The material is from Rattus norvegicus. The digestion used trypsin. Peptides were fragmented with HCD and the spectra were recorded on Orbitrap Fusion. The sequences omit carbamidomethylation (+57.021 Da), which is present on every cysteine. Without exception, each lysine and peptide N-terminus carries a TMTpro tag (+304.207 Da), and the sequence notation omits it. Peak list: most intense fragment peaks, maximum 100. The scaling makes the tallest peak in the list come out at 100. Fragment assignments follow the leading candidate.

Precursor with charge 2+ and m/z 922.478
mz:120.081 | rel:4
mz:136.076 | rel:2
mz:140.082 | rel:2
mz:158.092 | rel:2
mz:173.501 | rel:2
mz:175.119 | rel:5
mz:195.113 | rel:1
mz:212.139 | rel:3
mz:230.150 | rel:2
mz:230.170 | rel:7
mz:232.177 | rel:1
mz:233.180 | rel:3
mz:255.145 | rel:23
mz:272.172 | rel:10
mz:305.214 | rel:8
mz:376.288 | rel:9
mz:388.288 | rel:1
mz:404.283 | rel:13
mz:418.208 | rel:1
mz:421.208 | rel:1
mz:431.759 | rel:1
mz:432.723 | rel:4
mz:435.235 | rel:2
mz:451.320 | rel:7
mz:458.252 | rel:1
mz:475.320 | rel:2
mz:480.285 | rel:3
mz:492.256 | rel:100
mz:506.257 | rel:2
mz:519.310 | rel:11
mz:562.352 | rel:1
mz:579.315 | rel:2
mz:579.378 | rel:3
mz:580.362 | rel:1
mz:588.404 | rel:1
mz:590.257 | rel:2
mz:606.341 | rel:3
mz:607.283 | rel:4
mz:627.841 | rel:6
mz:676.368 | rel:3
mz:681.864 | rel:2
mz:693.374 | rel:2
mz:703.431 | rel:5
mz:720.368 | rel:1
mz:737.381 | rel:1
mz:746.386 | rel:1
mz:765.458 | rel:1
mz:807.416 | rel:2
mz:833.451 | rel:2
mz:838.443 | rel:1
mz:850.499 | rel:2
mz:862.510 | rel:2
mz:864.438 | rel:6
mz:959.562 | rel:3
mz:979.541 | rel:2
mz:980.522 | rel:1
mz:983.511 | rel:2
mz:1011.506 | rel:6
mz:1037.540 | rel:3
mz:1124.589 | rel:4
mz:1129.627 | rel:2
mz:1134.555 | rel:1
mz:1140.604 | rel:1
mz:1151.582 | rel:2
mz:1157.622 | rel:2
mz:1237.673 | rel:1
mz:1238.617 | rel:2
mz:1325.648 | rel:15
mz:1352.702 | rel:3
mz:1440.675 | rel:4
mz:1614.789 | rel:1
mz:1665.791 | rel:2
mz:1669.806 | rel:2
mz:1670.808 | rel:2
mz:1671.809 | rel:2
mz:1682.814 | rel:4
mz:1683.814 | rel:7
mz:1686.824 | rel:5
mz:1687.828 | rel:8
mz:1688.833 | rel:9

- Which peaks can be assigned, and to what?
  175.119 y1; 272.172 y2; 435.235 y3; 492.256 y4; 607.283 y5; 720.368 y6; 833.451 y7; 980.522 y8; 1037.540 y9; 1151.582 y10; 1238.617 y11; 1325.648 y12; 1440.675 y13; 404.283 b1; 519.310 b2; 606.341 b3; 693.374 b4; 807.416 b5; 864.438 b6; 1011.506 b7; 1124.589 b8; 1237.673 b9; 1352.702 b10; 158.092 y1-NH3; 255.145 y2-NH3; 418.208 y3-NH3; 590.257 y5-NH3; 1134.555 y10-NH3; 376.288 a1; 983.511 a7; 120.081 imm. F; 136.076 imm. Y; 305.214 whole tag

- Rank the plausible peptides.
  VDSSNGFLIDGYPR
Assignment confidence: very strong
Next best: -
Looks chimeric with: GGRPNEIEPPPPEMPPWQK (3+), giving 451.320 y1; 579.378 y2; 765.458 y3; 862.510 y4; 959.562 y5; 1157.622 b8